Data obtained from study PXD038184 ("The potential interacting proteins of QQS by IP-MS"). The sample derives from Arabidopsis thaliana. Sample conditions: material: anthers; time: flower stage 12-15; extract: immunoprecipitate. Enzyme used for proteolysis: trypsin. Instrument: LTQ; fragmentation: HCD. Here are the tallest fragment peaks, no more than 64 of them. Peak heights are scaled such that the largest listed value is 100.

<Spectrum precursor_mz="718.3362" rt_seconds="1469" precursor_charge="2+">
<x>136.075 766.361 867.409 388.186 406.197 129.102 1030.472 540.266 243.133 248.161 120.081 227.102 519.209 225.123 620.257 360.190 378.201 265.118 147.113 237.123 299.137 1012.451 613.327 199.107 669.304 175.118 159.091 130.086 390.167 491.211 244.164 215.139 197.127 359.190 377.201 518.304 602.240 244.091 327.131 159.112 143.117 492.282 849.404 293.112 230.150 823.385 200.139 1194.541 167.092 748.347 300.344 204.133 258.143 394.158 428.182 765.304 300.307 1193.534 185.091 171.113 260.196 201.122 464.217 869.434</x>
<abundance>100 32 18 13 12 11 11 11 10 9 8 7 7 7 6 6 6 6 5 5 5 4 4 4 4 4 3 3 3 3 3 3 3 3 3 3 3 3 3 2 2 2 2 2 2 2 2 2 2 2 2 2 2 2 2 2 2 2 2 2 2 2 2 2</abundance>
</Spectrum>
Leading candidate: (fo)-LTYYTPEYETK
Match probability: 85%
Could also be: other, 15%
Modifications: formylation on the N-terminus
Precursor error: +1.6 ppm
Intensity explained: 81%
Bonds covered: 9 of 10
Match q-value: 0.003
Measured neutral mass: 1434.658 Da
Peak assignments:
y1-H2O: 129.102
y1-NH3: 130.086
immonium Y: 136.075
y1: 147.113
int TP-CO: 171.113
int TP: 199.107
a2: 215.139
b2-H2O: 225.123
int PE: 227.102
y2-H2O: 230.150
int TY-CO: 237.123
b2: 243.133
y2: 248.161
int TY: 265.118
int EY: 293.112
int YY-CO: 299.137
int YY: 327.131
y3-H2O: 359.190
y3: 377.201
a3: 378.201
b3-H2O: 388.186
int PEY: 390.167
int YET: 394.158
b3: 406.197
int TYY: 428.182
int YTPE: 491.211
int PEYE: 519.209
y4: 540.266
int PEYET: 620.257
y5: 669.304
y6-H2O: 748.347
y6: 766.361
y7-H2O: 849.404
y7: 867.409
y8: 1030.472
y9: 1193.534
y9 isotope: 1194.541